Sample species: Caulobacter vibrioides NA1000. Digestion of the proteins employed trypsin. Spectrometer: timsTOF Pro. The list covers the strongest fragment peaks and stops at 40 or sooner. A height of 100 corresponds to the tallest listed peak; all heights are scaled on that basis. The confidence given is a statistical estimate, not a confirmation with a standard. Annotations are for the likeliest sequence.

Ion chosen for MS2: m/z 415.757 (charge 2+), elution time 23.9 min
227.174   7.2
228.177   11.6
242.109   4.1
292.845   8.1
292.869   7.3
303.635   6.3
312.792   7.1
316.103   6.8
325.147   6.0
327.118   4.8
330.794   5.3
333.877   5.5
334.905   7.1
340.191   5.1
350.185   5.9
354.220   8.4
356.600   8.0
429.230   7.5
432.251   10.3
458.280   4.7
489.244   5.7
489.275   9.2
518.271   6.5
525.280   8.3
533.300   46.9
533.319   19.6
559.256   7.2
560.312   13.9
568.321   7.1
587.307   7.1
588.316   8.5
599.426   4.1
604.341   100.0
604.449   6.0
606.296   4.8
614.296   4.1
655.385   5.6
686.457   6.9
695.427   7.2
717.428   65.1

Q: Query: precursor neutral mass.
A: The value is 829.499 Da, the product of (m/z − 1.00728) and 2.

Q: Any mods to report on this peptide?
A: Nope.

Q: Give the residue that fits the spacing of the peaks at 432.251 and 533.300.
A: Delta = 101.049; match: threonine (T) (residue mass 101.048).

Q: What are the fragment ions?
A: y4 (432.251), y5 (533.300), y6 (604.341), y7 (717.428), b2 (227.174), y6-NH3 (587.307)

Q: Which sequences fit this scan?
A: ILATGLSR (very high)

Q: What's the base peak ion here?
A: m/z 604.341 is labelled y6, which refers to the last 6 residues (ATGLSR), charge 1+.

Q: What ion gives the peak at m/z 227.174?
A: The peak at m/z 227.174 is assigned to b2, which represents the first 2 residues (IL), charge 1+.